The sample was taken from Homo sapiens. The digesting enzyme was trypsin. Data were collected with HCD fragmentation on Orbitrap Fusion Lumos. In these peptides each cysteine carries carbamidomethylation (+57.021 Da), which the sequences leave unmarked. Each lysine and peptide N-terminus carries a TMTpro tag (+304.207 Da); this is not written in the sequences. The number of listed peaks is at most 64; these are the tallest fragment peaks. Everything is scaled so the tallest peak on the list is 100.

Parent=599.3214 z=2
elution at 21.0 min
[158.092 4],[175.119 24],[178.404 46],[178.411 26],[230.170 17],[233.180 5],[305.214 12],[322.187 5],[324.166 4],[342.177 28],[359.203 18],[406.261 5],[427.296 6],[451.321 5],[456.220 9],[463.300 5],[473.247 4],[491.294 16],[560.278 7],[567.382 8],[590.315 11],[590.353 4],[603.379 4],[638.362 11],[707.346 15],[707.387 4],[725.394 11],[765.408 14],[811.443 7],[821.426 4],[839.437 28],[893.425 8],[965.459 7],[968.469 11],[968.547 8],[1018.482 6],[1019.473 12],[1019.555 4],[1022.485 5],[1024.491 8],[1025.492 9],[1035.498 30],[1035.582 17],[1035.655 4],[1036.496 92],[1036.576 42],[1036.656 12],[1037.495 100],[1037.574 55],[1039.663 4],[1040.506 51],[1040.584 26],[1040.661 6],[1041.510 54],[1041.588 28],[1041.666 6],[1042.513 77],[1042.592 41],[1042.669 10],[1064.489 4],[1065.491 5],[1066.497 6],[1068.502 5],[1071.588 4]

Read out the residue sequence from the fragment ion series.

For precursor m/z 599.3214 and charge 2+: neutral mass 1196.628 Da.

For the y series, read from the C-terminus and start from water plus a proton (19.018):
y1 175.119: +156.101 = R
y3 359.203: +184.084 = perhaps P + S (order unknown)
y4 473.247: +114.044 = N
y5 560.278: +87.031 = S
y6 707.346: +147.068 = F
From the last y ion to the whole peptide (MH+): 490.29 = W with the terminal +304.21

The b series goes from the N-terminus, and its starting value is a proton (1.007):
b1 491.294: +490.287 = W with the terminal +304.21
b2 638.362: +147.068 = F
b3 725.394: +87.032 = S
b4 839.437: +114.043 = N
What is left from the last b ion to MH+ less water: 340.19 = a gap of unknown composition

Putting the steps together: WFSN[184.084 Da]R. This is not a full sequence.

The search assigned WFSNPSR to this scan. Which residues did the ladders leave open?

Gap 184.084 -> PS (184.085)
Peptide mass: 1196.626 Da (calculated).

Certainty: 99%
Fragment ions:
mz,ion
158.092,y(1)-NH3
175.119,y(1)
305.214,whole tag
342.177,y(3)-NH3
359.203,y(3)
456.220,y(4)-NH3
463.300,a(1)
473.247,y(4)
491.294,b(1)
560.278,y(5)
590.315,parent-H2O++
638.362,b(2)
707.346,y(6)
707.387,b(3)-H2O
725.394,b(3)
811.443,a(4)
821.426,b(4)-H2O
839.437,b(4)